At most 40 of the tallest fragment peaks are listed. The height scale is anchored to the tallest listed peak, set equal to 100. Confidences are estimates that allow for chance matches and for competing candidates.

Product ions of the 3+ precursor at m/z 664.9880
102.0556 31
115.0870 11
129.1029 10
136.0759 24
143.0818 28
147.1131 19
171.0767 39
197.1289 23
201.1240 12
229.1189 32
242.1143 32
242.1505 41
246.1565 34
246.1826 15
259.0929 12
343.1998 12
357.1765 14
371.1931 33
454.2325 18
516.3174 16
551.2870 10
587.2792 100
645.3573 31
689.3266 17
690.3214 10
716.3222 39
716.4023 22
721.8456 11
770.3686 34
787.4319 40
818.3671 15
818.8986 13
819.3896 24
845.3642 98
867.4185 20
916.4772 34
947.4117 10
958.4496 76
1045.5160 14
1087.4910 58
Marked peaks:
102.06 → Imm-E
129.10 → y(1)-H2O
147.11 → y(1)
171.08 → b(2)-H2O
242.11 → b(3)-H2O
246.18 → y(2)
357.18 → b(4)
454.23 → b(5)
516.32 → y(5)
551.29 → b(6)
645.36 → y(6)
716.40 → y(7)
721.85 → y(14)²⁺
770.37 → y(15)²⁺
787.43 → y(8)
818.90 → y(16)²⁺
819.39 → b(9)
867.42 → y(17)²⁺
916.48 → y(9)
1045.52 → y(10)
Peptide: TSAPPPPGNEEEAAENGVVK [very strong]
Modifications: none; Theoretical neutral mass: 1991.9436 Da; Backbone bonds with an ion: 13 of 19; Residues the ladder does not order: T1-A3, P7-N9, N16-V18
Likely co-fragmented peptide: AAVELEEPEDAR [z=2] - b(2) 143.08, b(3) 242.15, y(2) 246.16, b(4) 371.19, y(5) 587.28, y(6) 716.32, y(7) 845.36, y(8) 958.45, y(9) 1087.49

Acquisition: The sample: organism: Gallus gallus; fraction: high-pH fraction 7. The protease used was trypsin. Acquired on Q Exactive with HCD.